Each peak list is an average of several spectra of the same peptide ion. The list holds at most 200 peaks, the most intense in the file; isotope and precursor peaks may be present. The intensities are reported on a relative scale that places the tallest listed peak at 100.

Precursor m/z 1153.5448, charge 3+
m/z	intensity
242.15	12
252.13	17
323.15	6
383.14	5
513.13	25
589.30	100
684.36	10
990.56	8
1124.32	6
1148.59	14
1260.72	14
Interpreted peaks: 589.30 (y(5)), 1260.72 (y(12)), 242.15 (y(2)-H2O), 684.36 (y(6)-H2O), 513.13 (b(6)-H2O)
Top candidate: [Acetyl]-GSTAGDVAAVVDEEAC[Carbamidomethyl]MYAMQLASSSILPMTLK, 60%

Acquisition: The sample is from Zea mays. Fragmentation was carried out by HCD. MS2 resolution: low (0.5 m/z tolerance).